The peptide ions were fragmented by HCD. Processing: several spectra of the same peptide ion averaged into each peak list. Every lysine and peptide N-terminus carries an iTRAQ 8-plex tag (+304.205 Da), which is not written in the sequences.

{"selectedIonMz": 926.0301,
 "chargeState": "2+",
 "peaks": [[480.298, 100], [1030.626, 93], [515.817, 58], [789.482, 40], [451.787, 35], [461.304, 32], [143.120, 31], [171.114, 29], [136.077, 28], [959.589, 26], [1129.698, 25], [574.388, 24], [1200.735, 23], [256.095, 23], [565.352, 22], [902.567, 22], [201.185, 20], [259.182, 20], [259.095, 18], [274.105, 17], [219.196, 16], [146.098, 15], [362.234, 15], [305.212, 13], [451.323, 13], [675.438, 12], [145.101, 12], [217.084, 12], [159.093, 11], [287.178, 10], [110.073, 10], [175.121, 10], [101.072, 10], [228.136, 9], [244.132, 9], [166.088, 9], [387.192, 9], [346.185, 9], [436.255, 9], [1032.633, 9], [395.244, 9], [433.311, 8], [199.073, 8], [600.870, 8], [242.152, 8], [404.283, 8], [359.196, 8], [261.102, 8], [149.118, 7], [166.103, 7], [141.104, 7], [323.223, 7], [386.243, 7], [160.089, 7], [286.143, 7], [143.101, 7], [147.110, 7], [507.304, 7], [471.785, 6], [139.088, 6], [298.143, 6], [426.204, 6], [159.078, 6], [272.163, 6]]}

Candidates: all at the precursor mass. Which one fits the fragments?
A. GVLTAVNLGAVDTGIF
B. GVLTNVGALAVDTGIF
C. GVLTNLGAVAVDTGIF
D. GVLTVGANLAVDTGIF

Which one? C, GVLTNLGAVAVDTGIF.

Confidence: 0.99
Fragment assignments: 166.088 [y1], 228.136 [internal GAV], 242.152 [internal LGA], 256.095 [internal DTG-H2O], 272.163 [internal TGI], 274.105 [internal DTG], 286.143 [internal AVD], 305.212 [whole tag], 362.234 [b1], 387.192 [internal AVDT], 433.311 [a2], 461.304 [b2], 574.388 [b3], 675.438 [b4], 789.482 [b5], 902.567 [b6], 959.589 [b7], 1030.626 [b8], 1129.698 [b9], 1200.735 [b10]